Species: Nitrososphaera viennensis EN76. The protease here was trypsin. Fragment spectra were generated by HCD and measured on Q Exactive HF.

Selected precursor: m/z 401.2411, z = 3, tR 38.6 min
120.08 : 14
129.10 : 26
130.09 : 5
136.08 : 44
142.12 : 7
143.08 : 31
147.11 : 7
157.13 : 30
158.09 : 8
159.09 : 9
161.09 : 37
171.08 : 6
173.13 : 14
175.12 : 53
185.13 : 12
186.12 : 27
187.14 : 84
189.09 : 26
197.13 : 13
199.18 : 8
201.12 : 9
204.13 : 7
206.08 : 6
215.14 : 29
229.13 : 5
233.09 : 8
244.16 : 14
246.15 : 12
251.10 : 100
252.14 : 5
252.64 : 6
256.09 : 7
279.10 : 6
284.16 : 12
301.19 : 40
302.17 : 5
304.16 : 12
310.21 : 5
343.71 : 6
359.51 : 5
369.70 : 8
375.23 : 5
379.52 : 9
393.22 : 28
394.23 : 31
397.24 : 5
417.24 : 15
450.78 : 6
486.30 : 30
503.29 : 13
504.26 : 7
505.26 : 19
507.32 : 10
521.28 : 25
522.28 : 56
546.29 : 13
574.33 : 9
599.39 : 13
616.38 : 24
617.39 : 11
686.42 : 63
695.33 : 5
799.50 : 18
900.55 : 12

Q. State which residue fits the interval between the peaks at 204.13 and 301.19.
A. Observed 97.06, residue mass 97.05, matched to proline (P).

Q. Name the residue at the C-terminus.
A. Lysine, i.e. K.

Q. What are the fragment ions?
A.
y1 +K 147.11
y2 +G 204.13
y3 +P 301.19
y5 +GK 486.30
y6 +I 599.39
y7 +S 686.42
y7++ 343.71
y8 +I 799.50
y9 +T 900.55
y9++ 450.78
y10++ +I 507.32
b2 +ST 189.09
b3 +I 302.17
y1-H2O 129.10
y1-NH3 130.09
y2-H2O 186.12
b2-H2O 171.08
b3-H2O 284.16
a2 161.09

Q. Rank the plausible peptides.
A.
1) STITISIGKPGK (0.99)

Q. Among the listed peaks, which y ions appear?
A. y1, y2, y3, y5, y6, y7, y8, y9 and y10.

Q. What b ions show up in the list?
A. b2 and b3.

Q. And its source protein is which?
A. Uncharacterized protein (NVIE_016740, A0A060HS03), residues 585 to 596.